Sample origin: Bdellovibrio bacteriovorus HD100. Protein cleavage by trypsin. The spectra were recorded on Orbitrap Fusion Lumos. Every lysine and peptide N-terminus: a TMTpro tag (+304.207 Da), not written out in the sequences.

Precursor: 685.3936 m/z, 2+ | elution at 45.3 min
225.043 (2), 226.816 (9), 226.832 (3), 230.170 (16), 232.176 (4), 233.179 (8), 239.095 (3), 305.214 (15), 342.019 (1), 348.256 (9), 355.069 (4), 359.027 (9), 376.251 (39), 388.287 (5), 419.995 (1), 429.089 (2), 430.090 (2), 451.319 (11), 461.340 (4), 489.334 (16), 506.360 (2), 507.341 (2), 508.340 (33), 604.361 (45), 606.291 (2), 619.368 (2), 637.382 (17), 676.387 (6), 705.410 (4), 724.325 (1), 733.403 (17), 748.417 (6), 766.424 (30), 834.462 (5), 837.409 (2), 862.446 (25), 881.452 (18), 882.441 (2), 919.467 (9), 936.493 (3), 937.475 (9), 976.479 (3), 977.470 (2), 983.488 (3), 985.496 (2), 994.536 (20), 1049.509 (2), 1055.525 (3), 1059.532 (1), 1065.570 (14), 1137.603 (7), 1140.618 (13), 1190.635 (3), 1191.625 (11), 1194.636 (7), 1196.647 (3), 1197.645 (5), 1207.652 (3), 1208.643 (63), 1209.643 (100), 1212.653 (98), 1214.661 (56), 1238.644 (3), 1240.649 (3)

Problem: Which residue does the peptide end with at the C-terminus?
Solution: Residue: lysine (K).

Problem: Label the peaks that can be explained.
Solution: 451.319 y1 +K | 508.340 y2 +G | 637.382 y3 +E | 766.424 y4 +E | 881.452 y5 +D | 994.536 y6 +L | 376.251 b1 +A | 489.334 b2 +L | 604.361 b3 +D | 733.403 b4 +E | 862.446 b5 +E | 919.467 b6 +G | 619.368 y3-H2O | 748.417 y4-H2O | 348.256 a1 | 461.340 a2 | 705.410 a4 | 676.387 p-H2O 2+ | 305.214 intact tag

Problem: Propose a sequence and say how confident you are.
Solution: ALDEEGK (99%)

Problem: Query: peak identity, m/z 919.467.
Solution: Peak at m/z 919.467, assigned b6: the first 6 residues (ALDEEG), charge 1+.

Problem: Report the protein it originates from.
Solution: Glutaredoxin (grxC, Q6MNE8), residues 85 to 91.

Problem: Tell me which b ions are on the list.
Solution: b1, b2, b3, b4, b5 and b6.